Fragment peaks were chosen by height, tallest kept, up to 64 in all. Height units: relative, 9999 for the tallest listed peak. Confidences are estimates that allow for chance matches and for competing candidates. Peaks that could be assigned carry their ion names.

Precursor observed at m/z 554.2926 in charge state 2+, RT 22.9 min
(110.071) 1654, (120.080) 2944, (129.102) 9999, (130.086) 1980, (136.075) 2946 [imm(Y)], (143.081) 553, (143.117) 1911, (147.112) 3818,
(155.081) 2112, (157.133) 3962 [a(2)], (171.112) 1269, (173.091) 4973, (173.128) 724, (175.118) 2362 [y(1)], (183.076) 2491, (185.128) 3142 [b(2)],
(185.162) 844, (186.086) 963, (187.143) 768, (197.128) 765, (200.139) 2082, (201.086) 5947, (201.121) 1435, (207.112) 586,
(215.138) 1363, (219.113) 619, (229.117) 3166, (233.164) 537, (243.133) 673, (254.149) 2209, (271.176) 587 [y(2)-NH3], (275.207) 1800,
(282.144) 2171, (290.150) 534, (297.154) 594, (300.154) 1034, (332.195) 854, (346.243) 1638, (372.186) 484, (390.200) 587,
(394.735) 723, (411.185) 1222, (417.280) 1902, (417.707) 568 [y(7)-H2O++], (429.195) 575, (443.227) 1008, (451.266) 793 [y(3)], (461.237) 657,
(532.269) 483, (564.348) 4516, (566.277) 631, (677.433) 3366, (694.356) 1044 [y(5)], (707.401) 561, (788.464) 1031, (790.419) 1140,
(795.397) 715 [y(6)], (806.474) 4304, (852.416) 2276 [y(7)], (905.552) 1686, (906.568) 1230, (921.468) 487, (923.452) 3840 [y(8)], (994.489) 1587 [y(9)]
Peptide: LAAGTQDYLR [high]
Modifications: none
Molecular formula: C48H78N14O16
Intensity explained: 21%
Bonds covered: 7 of 9
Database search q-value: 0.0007
Residues whose order the peaks leave open: Q6-D7, Y8-L9
Likely interfering peptide: EAVEIFAAKK/2 at m/z 553.32, with 147.112: y(1), 201.086: b(2), 275.207: y(2), 300.154: b(3), 346.243: y(3), 417.280: y(4), 429.195: b(4), 564.348: y(5), 677.433: y(6), 806.474: y(7)

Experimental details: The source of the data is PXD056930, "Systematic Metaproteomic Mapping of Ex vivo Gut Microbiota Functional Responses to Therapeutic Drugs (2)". Sample conditions: organism: human gut metagenome; material: feces (ex vivo cultured gut microbiota). Enzyme used for proteolysis: trypsin. The mass spectrometer used was Orbitrap Exploris 480, with HCD as the fragmentation method.